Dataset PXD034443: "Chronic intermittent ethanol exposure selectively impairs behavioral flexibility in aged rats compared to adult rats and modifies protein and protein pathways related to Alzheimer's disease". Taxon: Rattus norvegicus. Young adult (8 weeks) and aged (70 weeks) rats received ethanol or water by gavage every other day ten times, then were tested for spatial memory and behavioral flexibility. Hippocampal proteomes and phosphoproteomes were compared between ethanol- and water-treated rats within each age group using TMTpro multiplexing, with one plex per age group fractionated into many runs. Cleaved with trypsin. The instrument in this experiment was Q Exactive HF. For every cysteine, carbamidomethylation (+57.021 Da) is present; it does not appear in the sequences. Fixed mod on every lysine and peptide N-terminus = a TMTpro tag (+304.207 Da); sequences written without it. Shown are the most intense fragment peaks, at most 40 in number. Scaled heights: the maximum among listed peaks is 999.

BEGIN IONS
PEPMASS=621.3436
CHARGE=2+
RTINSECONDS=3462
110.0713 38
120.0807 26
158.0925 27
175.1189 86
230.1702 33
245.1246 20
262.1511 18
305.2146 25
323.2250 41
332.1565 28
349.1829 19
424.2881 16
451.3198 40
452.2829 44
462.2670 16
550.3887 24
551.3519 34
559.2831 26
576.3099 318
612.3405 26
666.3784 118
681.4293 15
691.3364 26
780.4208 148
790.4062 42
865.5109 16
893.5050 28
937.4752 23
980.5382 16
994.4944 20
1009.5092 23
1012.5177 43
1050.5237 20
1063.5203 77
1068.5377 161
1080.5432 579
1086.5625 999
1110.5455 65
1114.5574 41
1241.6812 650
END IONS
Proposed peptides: {"FVDNISSR": 0.99}
Modified residues: only the fixed ones
Elemental formula: C48[13C]7H89N13[15N]2O17
Monoisotopic mass: 1240.6736 Da
Explained intensity: 44%
Bond coverage: 7 of 7
What each peak is: 1241.68 p+, 576.31 y5+, 780.42 b4+, 666.38 b3+, 175.12 y1+, 452.28 b1+, 790.41 y7+, 551.35 b2+, 893.51 b5+, 332.16 y3-NH3+, 158.09 y1-NH3+, 691.34 y6+, 120.08 immonium F, 612.34 p-H2O++, 559.28 y5-NH3+, 305.21 cleaved tag, 245.12 y2-NH3+, 349.18 y3+, 262.15 y2+, 865.51 a5+, 980.54 b6+, 424.29 a1+, 462.27 y4+